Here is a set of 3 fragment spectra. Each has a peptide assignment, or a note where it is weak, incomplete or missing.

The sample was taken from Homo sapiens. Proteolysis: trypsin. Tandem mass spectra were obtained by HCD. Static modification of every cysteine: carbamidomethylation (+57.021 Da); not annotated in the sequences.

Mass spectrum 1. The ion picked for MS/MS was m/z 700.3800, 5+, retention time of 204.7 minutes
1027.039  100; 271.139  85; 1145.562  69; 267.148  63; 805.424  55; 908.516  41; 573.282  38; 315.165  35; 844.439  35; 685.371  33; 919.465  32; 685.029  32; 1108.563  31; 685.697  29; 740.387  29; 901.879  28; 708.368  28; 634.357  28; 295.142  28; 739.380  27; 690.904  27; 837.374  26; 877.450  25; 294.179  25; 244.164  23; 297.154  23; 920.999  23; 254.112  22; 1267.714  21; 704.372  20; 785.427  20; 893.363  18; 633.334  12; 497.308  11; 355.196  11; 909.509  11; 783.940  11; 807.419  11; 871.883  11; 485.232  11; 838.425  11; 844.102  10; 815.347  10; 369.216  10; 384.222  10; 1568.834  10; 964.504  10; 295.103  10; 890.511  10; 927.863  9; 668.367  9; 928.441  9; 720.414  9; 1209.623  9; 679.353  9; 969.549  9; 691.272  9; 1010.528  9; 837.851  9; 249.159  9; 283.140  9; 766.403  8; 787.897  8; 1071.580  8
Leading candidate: (carb)-N(deam)GVILSKLVNSLYPDGSKPVKVPENPPSMVFK
Estimated confidence: likely, 65%
Not ruled out: (carb)-NGVILSKLVN(deam)SLYPDGSKPVKVPENPPSMVFK [unlikely, 20%]
The doubt is over which residue is modified.
Peaks accounted for for the leading candidate:
1027.039  y19²⁺
1145.562  y10
805.424  y7
573.282  y10²⁺
315.165  int. NSL
919.465  y8
685.029  y19³⁺
1108.563  y20²⁺
708.368  y6
739.380  y20³⁺
294.179  y2
297.154  y5-H2O²⁺
920.999  y17²⁺
485.232  int. PDGSK
844.102  y23³⁺
1568.834  y14

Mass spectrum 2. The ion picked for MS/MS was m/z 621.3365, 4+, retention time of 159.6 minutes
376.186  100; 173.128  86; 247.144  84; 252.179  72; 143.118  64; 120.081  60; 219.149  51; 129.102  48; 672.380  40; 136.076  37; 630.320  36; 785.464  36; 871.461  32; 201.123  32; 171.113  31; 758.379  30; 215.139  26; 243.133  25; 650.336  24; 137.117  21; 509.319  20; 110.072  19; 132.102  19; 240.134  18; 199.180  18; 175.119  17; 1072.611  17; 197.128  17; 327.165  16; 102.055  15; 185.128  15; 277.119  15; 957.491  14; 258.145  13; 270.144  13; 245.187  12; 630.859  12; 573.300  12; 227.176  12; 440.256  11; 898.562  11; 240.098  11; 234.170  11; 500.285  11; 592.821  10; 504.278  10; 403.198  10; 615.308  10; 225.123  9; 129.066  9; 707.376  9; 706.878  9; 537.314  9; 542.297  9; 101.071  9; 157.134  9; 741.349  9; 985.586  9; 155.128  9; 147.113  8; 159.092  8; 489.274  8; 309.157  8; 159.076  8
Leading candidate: SIEQLEKELLN(deam)GQKLQGPETAR
Estimated confidence: confident, 98%
Not ruled out: none close
Peaks accounted for:
173.128  a2
630.320  y6
871.461  y8
201.123  b2
758.379  y7
650.336  y12²⁺
175.119  y1
102.055  imm(E)
957.491  b8
573.300  y5
500.285  y9²⁺
592.821  y11²⁺
707.376  y13²⁺ M+1
706.878  y13²⁺
101.071  imm(Q)
741.349  y7-NH3

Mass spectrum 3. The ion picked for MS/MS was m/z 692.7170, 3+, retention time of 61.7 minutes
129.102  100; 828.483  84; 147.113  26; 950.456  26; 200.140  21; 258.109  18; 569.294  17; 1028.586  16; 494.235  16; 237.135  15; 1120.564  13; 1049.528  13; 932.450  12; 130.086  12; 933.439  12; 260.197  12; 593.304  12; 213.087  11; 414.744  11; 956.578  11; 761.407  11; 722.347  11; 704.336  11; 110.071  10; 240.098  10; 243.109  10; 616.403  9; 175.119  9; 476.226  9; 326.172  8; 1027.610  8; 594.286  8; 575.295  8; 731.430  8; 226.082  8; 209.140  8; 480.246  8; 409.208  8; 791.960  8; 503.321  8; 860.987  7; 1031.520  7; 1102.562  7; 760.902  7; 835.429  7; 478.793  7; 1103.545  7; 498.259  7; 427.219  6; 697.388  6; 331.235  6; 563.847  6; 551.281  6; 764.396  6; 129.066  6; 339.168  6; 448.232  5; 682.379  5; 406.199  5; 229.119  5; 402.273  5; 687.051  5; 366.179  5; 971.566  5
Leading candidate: QQ(deam)VHVELDVAKPDLTAALK
Estimated confidence: likely, 65%
Not ruled out: Q(deam)QVHVELDVAKPDLTAALK [unlikely, 35%]
The doubt is over which residue is modified.
Peaks accounted for for the leading candidate:
129.102  y1-H2O
828.483  y8
147.113  y1
950.456  b8
200.140  int. AK
258.109  b2
569.294  int. PDLTAA
494.235  b4
237.135  int. VH
1120.564  b10
1049.528  b9
932.450  b8-H2O
130.086  y1-NH3
933.439  b8-NH3
260.197  y2
593.304  b5
213.087  int. PD
414.744  y8²⁺
956.578  y9
722.347  b6
704.336  b6-H2O
110.071  imm(H)
240.098  b2-H2O
616.403  y6
476.226  b4-H2O
326.172  int. PDL
1027.610  y10
575.295  b5-H2O
731.430  y7
209.140  int. VH-CO
791.960  y15²⁺
503.321  y5
1031.520  b9-H2O
1102.562  b10-H2O
835.429  b7
478.793  y9²⁺
1103.545  b10-NH3
498.259  int. PDLTA
427.219  int. PDLT
331.235  y3
563.847  y11²⁺
339.168  b3-H2O
229.119  int. Q(deam)V
402.273  y4
366.179  int. Q(deam)VH